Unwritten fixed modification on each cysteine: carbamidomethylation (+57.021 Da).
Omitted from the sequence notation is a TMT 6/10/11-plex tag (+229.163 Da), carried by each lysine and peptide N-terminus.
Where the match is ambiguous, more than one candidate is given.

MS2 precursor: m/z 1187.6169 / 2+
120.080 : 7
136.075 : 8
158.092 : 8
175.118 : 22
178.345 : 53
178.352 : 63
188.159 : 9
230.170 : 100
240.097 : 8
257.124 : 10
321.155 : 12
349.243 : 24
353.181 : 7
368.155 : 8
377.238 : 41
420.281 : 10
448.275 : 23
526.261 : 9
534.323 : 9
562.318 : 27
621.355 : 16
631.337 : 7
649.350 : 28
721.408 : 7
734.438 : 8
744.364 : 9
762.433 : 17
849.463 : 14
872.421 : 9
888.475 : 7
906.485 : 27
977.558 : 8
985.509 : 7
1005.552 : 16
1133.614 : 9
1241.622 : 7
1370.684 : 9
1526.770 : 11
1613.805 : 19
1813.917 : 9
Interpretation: FANSLSGVQQQLQAFSTYR [secure]
Theoretical neutral mass: 2373.2280 Da
Precursor error: -3.7 ppm
Residues whose order the peaks leave open: A14-F15, S16-Y18
Ion assignments:
| m/z | ion |
|---|---|
| 120.080 | immonium F |
| 136.075 | immonium Y |
| 158.092 | y1-NH3 |
| 175.118 | y1 |
| 230.170 | intact tag |
| 257.124 | internal QQ |
| 321.155 | y2-NH3 |
| 349.243 | a1 |
| 377.238 | b1 |
| 420.281 | a2 |
| 448.275 | b2 |
| 526.261 | y4 |
| 534.323 | a3 |
| 562.318 | b3 |
| 621.355 | a4 |
| 631.337 | b4-H2O |
| 649.350 | b4 |
| 734.438 | a5 |
| 744.364 | y6 |
| 762.433 | b5 |
| 849.463 | b6 |
| 872.421 | y7 |
| 888.475 | b7-H2O |
| 906.485 | b7 |
| 977.558 | a8 |
| 985.509 | y8 |
| 1005.552 | b8 |
| 1133.614 | b9 |
| 1241.622 | y10 |

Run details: Organisms in this study: Homo sapiens and Mus musculus. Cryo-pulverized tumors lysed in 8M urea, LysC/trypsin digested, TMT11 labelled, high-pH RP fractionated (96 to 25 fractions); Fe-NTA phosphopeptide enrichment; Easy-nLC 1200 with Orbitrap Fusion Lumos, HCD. Sample details: material: patient-derived xenograft tumor; clinical group: ER-positive breast cancer; fraction: 04. Digestion protease: trypsin. The method of fragmentation was HCD.